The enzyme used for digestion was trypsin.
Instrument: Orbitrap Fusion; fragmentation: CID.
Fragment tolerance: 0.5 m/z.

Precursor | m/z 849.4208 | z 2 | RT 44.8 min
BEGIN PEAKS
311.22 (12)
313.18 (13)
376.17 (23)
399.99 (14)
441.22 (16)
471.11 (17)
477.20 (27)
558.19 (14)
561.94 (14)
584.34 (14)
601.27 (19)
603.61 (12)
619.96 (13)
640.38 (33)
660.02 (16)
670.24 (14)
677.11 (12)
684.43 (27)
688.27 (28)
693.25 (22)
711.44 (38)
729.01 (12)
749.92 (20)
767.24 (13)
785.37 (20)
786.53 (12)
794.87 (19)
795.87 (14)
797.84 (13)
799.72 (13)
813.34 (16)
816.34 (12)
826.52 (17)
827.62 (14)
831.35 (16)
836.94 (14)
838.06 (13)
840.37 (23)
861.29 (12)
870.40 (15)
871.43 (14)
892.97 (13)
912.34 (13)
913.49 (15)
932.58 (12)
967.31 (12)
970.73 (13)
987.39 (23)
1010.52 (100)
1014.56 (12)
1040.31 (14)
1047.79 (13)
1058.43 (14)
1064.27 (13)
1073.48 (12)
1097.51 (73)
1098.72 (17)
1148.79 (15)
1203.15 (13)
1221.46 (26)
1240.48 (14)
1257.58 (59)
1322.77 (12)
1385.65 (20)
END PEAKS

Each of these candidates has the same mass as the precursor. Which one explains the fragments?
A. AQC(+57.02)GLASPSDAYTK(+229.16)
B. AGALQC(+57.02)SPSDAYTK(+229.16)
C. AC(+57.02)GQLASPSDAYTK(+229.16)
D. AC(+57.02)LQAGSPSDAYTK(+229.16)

AGALQC(+57.02)SPSDAYTK(+229.16) (B). b and y ions matched to peaks: 18 for A, 21 for B, 16 for C and 16 for D.

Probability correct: 99%
Peak identities: 313.18 b4; 376.17 y1; 441.22 b5; 477.20 y2; 601.27 b6; 640.38 y3; 670.24 b7-H2O; 688.27 b7; 711.44 y4; 749.92 y11++; 767.24 b8-H2O; 785.37 b8; 786.53 b8 isotope; 826.52 y5; 840.37 parent-H2O++; 913.49 y6; 987.39 b10; 1010.52 y7; 1058.43 b11; 1097.51 y8; 1221.46 b12; 1257.58 y9; 1385.65 y10